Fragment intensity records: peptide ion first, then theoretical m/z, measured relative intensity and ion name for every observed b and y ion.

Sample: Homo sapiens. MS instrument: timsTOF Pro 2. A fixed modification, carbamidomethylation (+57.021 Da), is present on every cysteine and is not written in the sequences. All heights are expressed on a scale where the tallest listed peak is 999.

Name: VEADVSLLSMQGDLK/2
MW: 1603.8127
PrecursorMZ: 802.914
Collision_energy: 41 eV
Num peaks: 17
229.118 796 b2
300.155 610 b3
375.224 999 y3
415.182 889 b4
432.245 76 y4
514.251 635 b5
560.304 517 y5
601.283 847 b6
691.344 593 y6
714.367 195 b7
778.376 254 y7
891.460 957 y8
914.483 322 b9
1004.544 584 y9
1045.523 102 b10
1091.577 686 y10
1190.645 398 y11

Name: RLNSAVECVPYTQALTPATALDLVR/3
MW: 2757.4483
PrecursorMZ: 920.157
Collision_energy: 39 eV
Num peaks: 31
385.711 735 b7(2+)
429.756 57 y8(2+)
478.282 798 y9(2+)
502.298 597 y4
528.806 496 y10(2+)
542.305 157 b5
615.382 157 y5
620.867 540 y12(2+)
641.373 635 b6
645.319 459 b11(2+)
684.896 729 y13(2+)
686.420 635 y6
695.843 628 b12(2+)
735.420 383 y14(2+)
770.416 999 b7
787.467 364 y7
795.391 616 b14(2+)
851.933 502 b15(2+)
858.504 339 y8
865.478 672 y16(2+)
902.457 145 b16(2+)
915.012 452 y17(2+)
930.446 704 b8
955.557 578 y9
1029.515 722 b9
1056.605 138 y10
1072.544 276 b20(2+)
1169.689 333 y11
1240.726 182 y12
1289.631 239 b11
1632.896 57 y15

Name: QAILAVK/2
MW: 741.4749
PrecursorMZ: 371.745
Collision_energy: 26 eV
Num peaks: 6
246.181 883 y2
317.218 442 y3
430.302 999 y4
497.308 408 b5
543.386 503 y5
614.424 639 y6

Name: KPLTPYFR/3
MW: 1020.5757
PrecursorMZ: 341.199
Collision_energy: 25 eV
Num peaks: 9
226.155 513 b2
291.655 518 y4(2+)
322.187 616 y2
339.239 406 b3
440.287 923 b4
485.251 999 y3
537.340 392 b5
582.303 388 y4
700.403 339 b6

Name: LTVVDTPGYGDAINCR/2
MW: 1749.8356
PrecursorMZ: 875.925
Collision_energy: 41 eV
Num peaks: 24
314.207 198 b3
335.150 208 y2
413.276 151 b4
449.193 157 y3
528.303 268 b5
562.277 260 y4
629.350 702 b6
633.314 180 y5
726.403 118 b7
748.341 72 y6
783.425 167 b8
805.362 714 y7
946.488 74 b9
968.425 206 y8
1025.447 396 y9
1118.536 122 b11
1122.500 999 y10
1189.574 89 b12
1223.547 99 y11
1302.658 136 b13
1338.574 99 y12
1416.701 50 b14
1437.643 227 y13
1637.759 56 y15

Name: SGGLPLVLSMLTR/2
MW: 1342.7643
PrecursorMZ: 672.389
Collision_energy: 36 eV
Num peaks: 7
202.082 185 b3
315.166 141 b4
412.219 170 b5
932.560 175 y8
955.528 18 b10
1029.613 999 y9
1142.697 75 y10

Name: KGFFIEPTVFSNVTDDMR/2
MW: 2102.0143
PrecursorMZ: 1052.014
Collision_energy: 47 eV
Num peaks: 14
306.159 999 y2
333.192 610 b3
421.186 748 y3
480.261 825 b4
593.345 383 b5
722.387 724 b6
736.329 275 y6
920.488 437 b8
937.404 317 y8
1084.473 389 y9
1166.625 389 b10
1284.589 508 y11
1381.642 479 y12
1510.684 335 y13

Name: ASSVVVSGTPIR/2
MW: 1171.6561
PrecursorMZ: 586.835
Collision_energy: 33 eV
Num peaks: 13
246.108 355 b3
385.256 218 y3
444.245 426 b5
486.303 482 y4
543.314 350 b6
543.325 517 y5
630.346 441 b7
630.357 877 y6
729.425 999 y7
788.415 314 b9
828.494 806 y8
927.562 284 y9
1014.594 127 y10

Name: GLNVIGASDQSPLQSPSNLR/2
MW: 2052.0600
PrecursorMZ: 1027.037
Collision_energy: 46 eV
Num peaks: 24
285.156 402 b3
384.224 999 b4
402.246 356 y3
497.308 642 b5
554.330 537 b6
586.331 567 y5
625.367 622 b7
673.363 587 y6
712.399 306 b8
801.421 261 y7
827.426 186 b9
914.505 437 y8
955.484 186 b10
1011.558 387 y9
1042.516 336 b11
1098.590 502 y10
1139.569 371 b12
1226.649 407 y11
1252.653 181 b13
1341.676 271 y12
1428.708 211 y13
1467.744 135 b15
1556.766 271 y15
1669.850 75 y16